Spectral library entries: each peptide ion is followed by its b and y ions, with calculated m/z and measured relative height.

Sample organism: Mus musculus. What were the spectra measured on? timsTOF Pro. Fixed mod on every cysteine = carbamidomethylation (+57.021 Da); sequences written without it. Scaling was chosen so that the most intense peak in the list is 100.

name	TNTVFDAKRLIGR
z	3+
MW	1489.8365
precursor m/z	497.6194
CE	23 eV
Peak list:
416.2140	32 b4
464.7880	64 y8++
538.3222	54 y9++
587.8564	58 y10++
638.3802	100 y11++
695.4017	48 y12++

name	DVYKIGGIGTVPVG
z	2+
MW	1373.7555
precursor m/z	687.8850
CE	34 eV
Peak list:
378.1660	44 b3
506.2609	58 b4
529.2980	85 y6
619.3450	100 b5
676.3665	81 b6
733.3879	84 b7
846.4720	58 b8
1004.5411	59 b10
1103.6095	64 b11

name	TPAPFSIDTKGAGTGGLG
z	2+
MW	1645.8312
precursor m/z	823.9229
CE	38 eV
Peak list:
367.1976	100 b4
404.2140	55 y5
461.2354	60 y6
514.2660	48 b5
589.2940	60 y8
601.2980	38 b6
714.3821	54 b7
717.3890	77 y9
818.4366	46 y10

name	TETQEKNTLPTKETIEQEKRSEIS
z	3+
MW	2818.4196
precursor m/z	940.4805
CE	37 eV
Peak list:
332.1452	67 b3
460.2038	59 b4
553.2778	100 y9++
589.2464	96 b5
591.3097	26 y5
609.8199	99 y10++
660.3437	65 y11++
686.3594	89 b12++
717.3414	65 b6
719.4046	67 y6
724.8650	66 y12++
750.8807	93 b13++
831.3843	64 b7
848.4472	68 y7
857.9465	51 b15++
887.9627	61 y15++
922.4678	62 b16++
932.4319	26 b8
944.5048	14 y16++
976.5058	55 y8
995.0286	52 y17++
1045.5160	11 b9
1051.0184	69 b18++
1052.0500	34 y18++

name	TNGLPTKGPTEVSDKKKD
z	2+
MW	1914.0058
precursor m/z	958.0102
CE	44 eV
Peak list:
386.2034	100 b4
518.3297	86 y4
712.3988	49 b7
720.3887	72 y6
769.4203	55 b8
819.4570	56 y7
948.4996	26 y8

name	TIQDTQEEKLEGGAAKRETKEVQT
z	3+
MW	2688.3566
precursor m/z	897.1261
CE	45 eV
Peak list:
343.1976	100 b3
458.2245	74 b4
476.2351	44 y4
559.2722	49 b5
604.3301	59 y5
687.3308	37 b6
687.8704	53 y13++
808.9338	69 y15++
816.3734	38 b7
937.5025	61 y17++
993.0004	66 b18++
1002.0238	53 y18++
1043.5242	83 b19++

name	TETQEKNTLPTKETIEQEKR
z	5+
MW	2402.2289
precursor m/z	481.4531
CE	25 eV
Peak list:
303.2139	34 y2
332.1452	17 b3
345.1825	13 y5++
401.7245	8 y6++
416.1958	12 b7++
432.2565	28 y3
452.2484	20 y7++
460.2038	9 b4
466.7196	11 b8++
516.7697	21 y8++
560.3151	36 y4
571.7880	19 b10++
580.8171	13 y9++
589.2464	10 b5
631.3409	23 y10++
679.8674	100 y11++
686.3594	9 b12++
689.3577	40 y5
717.3414	12 b6
736.4094	11 y12++
750.8807	12 b13++
786.9332	14 y13++
801.4045	7 b14++
802.4418	21 y6
831.3843	18 b7
843.9547	10 y14++
903.4894	18 y7
908.0021	8 y15++
932.4319	20 b8
986.4971	1 b17++
1032.5320	15 y8
1045.5160	8 b9